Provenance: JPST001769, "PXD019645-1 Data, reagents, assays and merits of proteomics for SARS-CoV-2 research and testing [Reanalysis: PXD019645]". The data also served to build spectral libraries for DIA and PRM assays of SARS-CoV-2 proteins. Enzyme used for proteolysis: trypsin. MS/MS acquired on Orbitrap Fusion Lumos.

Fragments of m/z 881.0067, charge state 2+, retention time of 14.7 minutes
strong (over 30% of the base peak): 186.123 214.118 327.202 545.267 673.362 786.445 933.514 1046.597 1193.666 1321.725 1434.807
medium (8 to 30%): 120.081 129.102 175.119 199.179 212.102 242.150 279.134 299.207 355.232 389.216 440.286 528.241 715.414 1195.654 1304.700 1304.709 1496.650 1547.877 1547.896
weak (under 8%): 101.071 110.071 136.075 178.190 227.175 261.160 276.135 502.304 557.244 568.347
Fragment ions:
545.267,y5
933.514,y8
327.202,b3
1193.666,y10
1321.725,y11
214.118,b2
1046.597,y9
186.123,a2
1434.807,y12
673.362,y6
786.445,y7
440.286,b4
175.119,y1
528.241,y5-NH3
389.216,LQF internal
715.414,b6
242.150,LQ internal
355.232,LLQ internal
1304.700,y11-NH3
299.207,a3
120.081,Imm-F
199.179,LL-CO internal
1547.896,y13
261.160,FI internal
227.175,LL internal
568.347,b5
276.135,QF internal
502.304,LLQF internal
101.071,Imm-Q
Proposed sequence: NVLLQFIFLKPGSER
ID confidence: almost certain
Runners-up: none found
Modified residues: none
Formula: C83H133N21O21
Calculated mass: 1759.9985 Da
Matched intensity: 89%
Bonds covered: 10 of 14
Observed mass: 1759.999 Da